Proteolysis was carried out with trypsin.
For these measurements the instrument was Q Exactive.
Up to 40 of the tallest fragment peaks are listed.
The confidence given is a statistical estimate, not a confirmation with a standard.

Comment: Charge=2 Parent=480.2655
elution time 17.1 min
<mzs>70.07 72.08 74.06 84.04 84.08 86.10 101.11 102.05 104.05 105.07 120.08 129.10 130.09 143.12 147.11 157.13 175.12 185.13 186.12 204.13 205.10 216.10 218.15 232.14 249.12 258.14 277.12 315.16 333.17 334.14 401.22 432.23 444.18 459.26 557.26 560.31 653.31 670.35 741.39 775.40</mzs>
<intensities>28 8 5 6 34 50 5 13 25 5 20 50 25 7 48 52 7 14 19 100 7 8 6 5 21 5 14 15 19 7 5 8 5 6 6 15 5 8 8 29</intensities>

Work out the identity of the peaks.
y1 (175.12) | y2 (232.14) | y4 (459.26) | y5 (560.31) | y7 (775.40) | b2 (185.13) | a2 (157.13) | immonium T (74.06) | immonium Q-NH3 (84.04) | immonium L/I (86.10)

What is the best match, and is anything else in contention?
{"AISQTNIGR": "99%"}
Another precursor seems to contribute: DRGDLLAAK/2 at m/z 479.77, with y1 (147.11) | y2 (218.15) | b4 (444.18) | b5 (557.26) | b6 (670.35) | b7 (741.39)